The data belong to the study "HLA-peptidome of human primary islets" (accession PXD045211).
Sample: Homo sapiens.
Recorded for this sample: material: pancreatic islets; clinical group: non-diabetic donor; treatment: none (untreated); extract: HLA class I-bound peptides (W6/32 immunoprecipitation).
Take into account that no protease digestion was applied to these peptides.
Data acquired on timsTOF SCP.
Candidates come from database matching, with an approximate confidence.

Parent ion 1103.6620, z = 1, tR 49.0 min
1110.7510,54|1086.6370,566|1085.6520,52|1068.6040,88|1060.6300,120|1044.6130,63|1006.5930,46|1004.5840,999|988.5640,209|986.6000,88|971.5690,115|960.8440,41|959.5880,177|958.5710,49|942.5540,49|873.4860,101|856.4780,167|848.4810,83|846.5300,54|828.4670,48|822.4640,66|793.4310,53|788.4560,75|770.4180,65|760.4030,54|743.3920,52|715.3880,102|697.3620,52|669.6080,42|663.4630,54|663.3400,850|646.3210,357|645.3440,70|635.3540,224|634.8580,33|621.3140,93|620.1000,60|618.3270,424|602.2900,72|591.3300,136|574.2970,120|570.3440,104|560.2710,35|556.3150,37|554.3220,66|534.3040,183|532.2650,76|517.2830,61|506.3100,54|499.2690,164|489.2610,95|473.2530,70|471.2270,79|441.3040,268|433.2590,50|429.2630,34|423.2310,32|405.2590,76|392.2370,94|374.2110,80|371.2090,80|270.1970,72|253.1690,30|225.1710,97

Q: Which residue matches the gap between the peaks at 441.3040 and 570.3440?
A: The peaks are 129.0400 apart, matching glutamate (E) with residue mass 129.0426.

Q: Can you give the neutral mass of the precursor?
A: Applying (m/z − 1.00728) × 1 yields 1102.655 Da.

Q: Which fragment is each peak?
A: y4 441.3040; y5 570.3440; b2 270.1970; b3 433.2590; b4 534.3040; b5 663.3400; b6 760.4030; b7 873.4860; b8 986.6000; b4-NH3 517.2830; b5-H2O 645.3440; b5-NH3 646.3210; b6-NH3 743.3920; b7-NH3 856.4780; a3 405.2590; a4 506.3100; a5 635.3540; a8 958.5710; precursor-H2O 1085.6520; precursor-NH3 1086.6370

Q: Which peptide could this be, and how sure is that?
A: RLYTEPLLV, 99%

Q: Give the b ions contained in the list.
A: b2, b3, b4, b5, b6, b7 and b8.

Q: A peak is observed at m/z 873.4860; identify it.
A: The ion at m/z 873.4860 is b7, corresponding to the first 7 residues (RLYTEPL), charge 1+.

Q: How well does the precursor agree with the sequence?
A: The deviation from the calculated m/z of 1103.6459 is +14.6 ppm.

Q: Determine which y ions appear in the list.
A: y4 and y5.